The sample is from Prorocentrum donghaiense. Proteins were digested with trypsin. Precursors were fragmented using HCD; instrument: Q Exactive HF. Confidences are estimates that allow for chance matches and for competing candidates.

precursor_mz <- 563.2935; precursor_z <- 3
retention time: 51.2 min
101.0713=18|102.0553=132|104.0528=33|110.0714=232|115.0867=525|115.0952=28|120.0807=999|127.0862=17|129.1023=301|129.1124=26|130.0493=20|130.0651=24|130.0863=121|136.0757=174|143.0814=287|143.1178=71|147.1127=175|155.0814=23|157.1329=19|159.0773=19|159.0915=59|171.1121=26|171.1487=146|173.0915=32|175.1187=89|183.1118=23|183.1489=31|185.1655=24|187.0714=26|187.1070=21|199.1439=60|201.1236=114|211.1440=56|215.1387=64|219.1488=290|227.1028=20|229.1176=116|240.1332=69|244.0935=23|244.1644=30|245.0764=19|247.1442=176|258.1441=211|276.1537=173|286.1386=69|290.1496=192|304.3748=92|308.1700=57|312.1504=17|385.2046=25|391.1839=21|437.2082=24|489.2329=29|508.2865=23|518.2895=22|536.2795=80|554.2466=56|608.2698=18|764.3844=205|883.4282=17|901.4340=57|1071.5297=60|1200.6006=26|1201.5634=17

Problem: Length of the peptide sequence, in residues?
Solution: Residues: 14.

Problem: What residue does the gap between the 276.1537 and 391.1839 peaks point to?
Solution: For a gap of 115.0302, the match is aspartate (D), with residue mass 115.0269.

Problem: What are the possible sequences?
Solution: (carb)-VFVVEGLHPIYDEK
How sure: highly likely, 85%

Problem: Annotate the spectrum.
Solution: 120.0807 imm. F, 115.0867 a1, 129.1023 y1-H2O, 219.1488 int FV-CO, 143.0814 b1, 110.0714 imm. H, 258.1441 y2-H2O, 764.3844 y6, 290.1496 b2, 247.1442 int FV, 147.1127 y1, 136.0757 imm. Y, 276.1537 y2, 171.1487 int VV-CO, 102.0553 imm. E, 130.0863 y1-NH3, 229.1176 int VE, 201.1236 int VE-CO, 536.2795 y9^2, 143.1178 int GL-CO, 286.1386 int VEG, 1071.5297 y9, 199.1439 int VV, 308.1700 int GLH, 901.4340 y7, 554.2466 y4, 211.1440 int PI, 183.1489 int PI-CO, 489.2329 int PIYD, 171.1121 int GL, 1200.6006 y10, 187.0714 int EG, 391.1839 y3, 159.0773 int EG-CO, 245.0764 int DE, 883.4282 y7-H2O

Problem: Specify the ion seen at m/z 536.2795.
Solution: Peak m/z 536.2795 -> y9^2: the last 9 residues (GLHPIYDEK), charge 2+.